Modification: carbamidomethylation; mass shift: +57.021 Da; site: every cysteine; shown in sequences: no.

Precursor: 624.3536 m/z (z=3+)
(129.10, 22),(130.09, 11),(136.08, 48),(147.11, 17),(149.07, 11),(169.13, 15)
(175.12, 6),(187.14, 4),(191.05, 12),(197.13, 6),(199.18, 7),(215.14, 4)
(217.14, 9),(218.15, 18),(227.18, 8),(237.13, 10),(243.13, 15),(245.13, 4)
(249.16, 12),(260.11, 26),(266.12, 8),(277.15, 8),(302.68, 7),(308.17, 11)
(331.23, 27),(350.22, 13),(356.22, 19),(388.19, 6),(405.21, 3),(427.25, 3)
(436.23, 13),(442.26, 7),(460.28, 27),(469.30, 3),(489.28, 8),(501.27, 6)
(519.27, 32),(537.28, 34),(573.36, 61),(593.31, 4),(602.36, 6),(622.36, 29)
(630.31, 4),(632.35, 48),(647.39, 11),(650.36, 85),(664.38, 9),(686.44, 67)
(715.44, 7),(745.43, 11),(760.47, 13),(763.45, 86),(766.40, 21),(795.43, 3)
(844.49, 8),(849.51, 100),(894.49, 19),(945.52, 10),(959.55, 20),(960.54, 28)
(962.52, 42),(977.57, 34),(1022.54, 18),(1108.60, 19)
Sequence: VAHQTIIMQYILELAK, firm, 99%
PTMs: none | Calculated monoisotopic mass: 1870.0386 Da | Matched intensity: 82% | Stretches of unproven order: V1-H3
Peak labels:
  129.10 y1-18
  130.09 y1-17
  136.08 Imm-Y
  147.11 y1
  187.14 TI-28 internal
  197.13 TI-18 internal
  199.18 II-28 internal
  215.14 TI internal
  217.14 IM-28 internal
  218.15 y2
  227.18 II internal
  243.13 LE internal
  245.13 IM internal
  249.16 YI-28 internal
  260.11 MQ internal
  266.12 HQ internal
  277.15 YI internal
  308.17 b3
  331.23 y3
  356.22 ILE internal
  405.21 QYI internal
  427.25 LELA internal
  436.23 b4
  442.26 y4-18
  460.28 y4
  469.30 ILEL internal
  519.27 b5-18
  537.28 b5
  573.36 y5
  593.31 b10^2
  622.36 a6
  632.35 b6-18
  650.36 b6
  686.44 y6
  745.43 b7-18
  763.45 b7
  849.51 y7
  894.49 b8
  959.55 y8-18
  960.54 y8-17
  977.57 y8
  1022.54 b9
  1108.60 y9

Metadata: The specimen is from Nematostella vectensis. Digestion: trypsin. Spectra from Q Exactive. Peaks come from MaxQuant's processed lists, in which most multiply charged fragments are given as 1+.